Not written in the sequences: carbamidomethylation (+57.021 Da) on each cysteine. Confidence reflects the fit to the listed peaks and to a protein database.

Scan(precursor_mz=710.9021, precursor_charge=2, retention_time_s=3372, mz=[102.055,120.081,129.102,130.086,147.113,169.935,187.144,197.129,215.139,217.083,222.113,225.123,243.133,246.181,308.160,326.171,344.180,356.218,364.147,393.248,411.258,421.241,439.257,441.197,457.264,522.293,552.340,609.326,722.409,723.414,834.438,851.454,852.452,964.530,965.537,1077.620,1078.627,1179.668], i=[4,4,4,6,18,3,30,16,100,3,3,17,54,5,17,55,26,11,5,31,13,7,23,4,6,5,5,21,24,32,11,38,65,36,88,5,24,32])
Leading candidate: ELTLLELSEFVK (secure, 99%)
Mods: none; Molecular formula: C66H109N13O21; Calculated monoisotopic mass: 1419.7861 Da; Cleavages seen: 10 of 11; Taxon: Amycolatopsis mediterranei; Precursor neutral mass: 1419.790 Da; Order not shown by the fragments: E1-L2
Fragment annotation: 147.113 y1 | 246.181 y2 | 393.248 y3 | 522.293 y4 | 609.326 y5 | 722.409 y6 | 851.454 y7 | 964.530 y8 | 1077.620 y9 | 243.133 b2 | 344.180 b3 | 457.264 b4 | 129.102 y1-H2O | 130.086 y1-NH3 | 834.438 y7-NH3 | 225.123 b2-H2O | 326.171 b3-H2O | 439.257 b4-H2O | 552.340 b5-H2O | 102.055 a1 | 215.139 a2 | 217.083 int SE | 356.218 int LLE | 364.147 int SEF | 120.081 immonium F

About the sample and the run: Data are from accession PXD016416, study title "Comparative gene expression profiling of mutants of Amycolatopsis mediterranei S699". Sampled organism(s): Amycolatopsis mediterranei S699. Recorded for this sample: material: cells. Enzyme used for proteolysis: trypsin. MS used: Q Exactive.